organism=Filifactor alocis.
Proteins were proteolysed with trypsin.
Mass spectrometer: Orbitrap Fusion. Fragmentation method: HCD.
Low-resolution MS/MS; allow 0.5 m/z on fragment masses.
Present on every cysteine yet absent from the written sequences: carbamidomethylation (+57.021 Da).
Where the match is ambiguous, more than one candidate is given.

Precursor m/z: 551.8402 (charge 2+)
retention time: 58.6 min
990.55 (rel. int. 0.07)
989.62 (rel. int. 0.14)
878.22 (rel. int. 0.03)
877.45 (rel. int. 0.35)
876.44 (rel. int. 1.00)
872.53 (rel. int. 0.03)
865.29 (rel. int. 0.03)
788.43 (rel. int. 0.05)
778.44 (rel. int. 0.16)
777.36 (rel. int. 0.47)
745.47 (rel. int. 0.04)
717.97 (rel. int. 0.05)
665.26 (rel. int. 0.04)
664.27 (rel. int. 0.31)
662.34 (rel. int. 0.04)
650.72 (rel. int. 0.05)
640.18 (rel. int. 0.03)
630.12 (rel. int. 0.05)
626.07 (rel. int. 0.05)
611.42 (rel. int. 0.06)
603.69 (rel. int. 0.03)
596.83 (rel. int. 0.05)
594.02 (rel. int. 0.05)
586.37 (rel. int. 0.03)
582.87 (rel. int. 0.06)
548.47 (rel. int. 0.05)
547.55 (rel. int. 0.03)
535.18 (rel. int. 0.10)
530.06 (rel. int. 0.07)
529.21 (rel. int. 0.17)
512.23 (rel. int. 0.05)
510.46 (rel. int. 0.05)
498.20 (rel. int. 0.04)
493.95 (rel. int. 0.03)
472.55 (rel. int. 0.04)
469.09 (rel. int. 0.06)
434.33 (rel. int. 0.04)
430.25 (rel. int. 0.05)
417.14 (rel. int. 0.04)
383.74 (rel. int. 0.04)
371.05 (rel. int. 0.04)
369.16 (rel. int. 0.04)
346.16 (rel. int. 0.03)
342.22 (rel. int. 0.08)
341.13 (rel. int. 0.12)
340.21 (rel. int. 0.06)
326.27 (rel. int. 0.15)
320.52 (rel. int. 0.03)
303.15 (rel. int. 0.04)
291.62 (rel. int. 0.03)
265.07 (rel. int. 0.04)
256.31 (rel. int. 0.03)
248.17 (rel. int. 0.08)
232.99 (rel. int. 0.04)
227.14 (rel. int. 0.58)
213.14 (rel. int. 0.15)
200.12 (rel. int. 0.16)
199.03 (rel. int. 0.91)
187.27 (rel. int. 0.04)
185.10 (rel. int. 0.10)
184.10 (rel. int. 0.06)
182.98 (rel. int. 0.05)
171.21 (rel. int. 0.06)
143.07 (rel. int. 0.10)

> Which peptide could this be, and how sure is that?
IIVLETSVTK
Conf.: 0.99

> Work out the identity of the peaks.
199.03 -> a2, 227.14 -> b2, 248.17 -> y2, 326.27 -> b3, 434.33 -> y4, 535.18 -> y5, 664.27 -> y6, 665.26 -> y6 M+1, 777.36 -> y7, 778.44 -> y7 M+1, 876.44 -> y8, 877.45 -> y8 M+1, 989.62 -> y9, 990.55 -> y9 M+1

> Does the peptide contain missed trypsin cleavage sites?
None present.

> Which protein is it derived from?
MaoC-like protein (HMPREF0389_01599, D6GU09), residues 109 to 118.

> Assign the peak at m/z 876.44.
The signal at m/z 876.44 is annotated y8: the last 8 residues (VLETSVTK), charge 1+.

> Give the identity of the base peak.
At m/z 876.44 the ion is y8, which denotes the last 8 residues (VLETSVTK), charge 1+.